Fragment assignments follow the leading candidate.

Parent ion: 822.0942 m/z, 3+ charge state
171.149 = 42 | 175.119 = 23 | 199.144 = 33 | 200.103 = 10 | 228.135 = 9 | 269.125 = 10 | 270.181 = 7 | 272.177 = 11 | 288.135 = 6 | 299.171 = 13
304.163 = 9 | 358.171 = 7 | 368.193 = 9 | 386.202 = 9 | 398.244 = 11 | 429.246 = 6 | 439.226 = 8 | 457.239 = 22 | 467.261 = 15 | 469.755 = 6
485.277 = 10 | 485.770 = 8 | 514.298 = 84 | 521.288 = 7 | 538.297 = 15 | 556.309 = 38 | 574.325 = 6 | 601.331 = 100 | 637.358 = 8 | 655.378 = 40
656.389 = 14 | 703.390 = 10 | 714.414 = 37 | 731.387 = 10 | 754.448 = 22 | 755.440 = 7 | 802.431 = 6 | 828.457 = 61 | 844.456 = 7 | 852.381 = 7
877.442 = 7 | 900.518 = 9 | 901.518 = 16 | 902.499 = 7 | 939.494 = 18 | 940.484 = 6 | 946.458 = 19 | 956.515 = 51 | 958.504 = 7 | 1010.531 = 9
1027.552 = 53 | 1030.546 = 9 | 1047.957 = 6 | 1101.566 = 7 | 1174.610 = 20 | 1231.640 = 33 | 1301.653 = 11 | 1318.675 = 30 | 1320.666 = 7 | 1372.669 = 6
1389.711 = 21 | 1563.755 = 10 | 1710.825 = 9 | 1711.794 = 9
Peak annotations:
175.119,y1 +R
304.163,y2 +E
514.298,y4 +PI
601.331,y5 +S
714.414,y6 +L
828.457,y7 +N
956.515,y8 +Q
1027.552,y9 +A
1231.640,y11 +GF
1318.675,y12 +S
1389.711,y13 +A
1563.755,y14 +C[Propionamide]
1710.825,y15 +F
199.144,b2 +VV
270.181,b3 +A
398.244,b5 +GA
485.277,b6 +S
556.309,b7 +A
655.378,b8 +V
754.448,b9 +V
901.518,b10 +F
939.494,y8-NH3
469.755,y8-H2O^2+
1010.531,y9-NH3
1301.653,y12-NH3
467.261,b6-H2O
538.297,b7-H2O
171.149,a2
200.103,AQ internal
228.135,NL internal
299.171,VAGA internal
Best match: VVAGASAVVFC[Propionamide]ASGFAQNLSPIER, probability 0.90
Modified residues: propionamide on C11; Explained intensity: 74%; Protein: NAD(P)-binding domain-containing protein (Esi_0120_0054, D7FIH3); Species: Ectocarpus siliculosus; Neutral mass: 2463.261 Da

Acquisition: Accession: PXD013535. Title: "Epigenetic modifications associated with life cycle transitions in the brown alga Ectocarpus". Source organism: Ectocarpus siliculosus. Conditions of this sample: strain: Ec32; material: histones from isolated nuclei; extract: acid-extracted histones, SDS-PAGE gel band, protease digest. Protease: trypsin. Fragmentation by HCD; spectra measured on Q Exactive HF-X.